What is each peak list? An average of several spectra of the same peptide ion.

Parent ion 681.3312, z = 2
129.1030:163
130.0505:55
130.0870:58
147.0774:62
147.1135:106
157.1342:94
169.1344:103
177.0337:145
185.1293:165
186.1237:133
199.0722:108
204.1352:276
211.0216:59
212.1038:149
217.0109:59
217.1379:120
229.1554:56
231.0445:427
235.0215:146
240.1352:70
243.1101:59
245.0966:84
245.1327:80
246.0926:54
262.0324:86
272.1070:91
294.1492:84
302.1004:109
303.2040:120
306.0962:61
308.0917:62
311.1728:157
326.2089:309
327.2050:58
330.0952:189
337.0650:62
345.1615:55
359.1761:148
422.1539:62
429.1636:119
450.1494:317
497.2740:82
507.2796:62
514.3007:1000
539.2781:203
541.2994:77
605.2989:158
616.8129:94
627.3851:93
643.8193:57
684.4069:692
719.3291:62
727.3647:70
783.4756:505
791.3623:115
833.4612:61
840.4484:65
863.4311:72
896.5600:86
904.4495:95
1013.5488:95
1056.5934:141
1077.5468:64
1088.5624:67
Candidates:
* C(gsh)GIVGLPNVGK	0.99
Formula: C56H96N16O19S2
Share of listed intensity explained: 39%
Organism: Escherichia coli
Order not shown by the fragments: C1-G2, P7-N8
Ions assigned:
129.1030:163 <y1-H2O>
130.0505:55 <unassigned>
130.0870:58 <y1-NH3>
147.0774:62 <unassigned>
147.1135:106 <y1>
157.1342:94 <unassigned>
169.1344:103 <unassigned>
177.0337:145 <unassigned>
185.1293:165 <unassigned>
186.1237:133 <y2-H2O>
199.0722:108 <unassigned>
204.1352:276 <y2>
211.0216:59 <unassigned>
212.1038:149 <unassigned>
217.0109:59 <unassigned>
217.1379:120 <unassigned>
229.1554:56 <unassigned>
231.0445:427 <unassigned>
235.0215:146 <unassigned>
240.1352:70 <unassigned>
243.1101:59 <unassigned>
245.0966:84 <unassigned>
245.1327:80 <unassigned>
246.0926:54 <unassigned>
262.0324:86 <unassigned>
272.1070:91 <unassigned>
294.1492:84 <unassigned>
302.1004:109 <unassigned>
303.2040:120 <y3>
306.0962:61 <unassigned>
308.0917:62 <unassigned>
311.1728:157 <internal PNV>
326.2089:309 <unassigned>
327.2050:58 <internal GIVG>
330.0952:189 <unassigned>
337.0650:62 <unassigned>
345.1615:55 <unassigned>
359.1761:148 <unassigned>
422.1539:62 <unassigned>
429.1636:119 <unassigned>
450.1494:317 <unassigned>
497.2740:82 <y5-NH3>
507.2796:62 <unassigned>
514.3007:1000 <y5>
539.2781:203 <unassigned>
541.2994:77 <unassigned>
605.2989:158 <unassigned>
616.8129:94 <unassigned>
627.3851:93 <y6>
643.8193:57 <unassigned>
684.4069:692 <y7>
719.3291:62 <unassigned>
727.3647:70 <unassigned>
783.4756:505 <y8>
791.3623:115 <unassigned>
833.4612:61 <unassigned>
840.4484:65 <unassigned>
863.4311:72 <unassigned>
896.5600:86 <y9>
904.4495:95 <unassigned>
1013.5488:95 <unassigned>
1056.5934:141 <unassigned>
1077.5468:64 <unassigned>
1088.5624:67 <unassigned>

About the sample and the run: The sample comes from Escherichia coli. The method of fragmentation was HCD.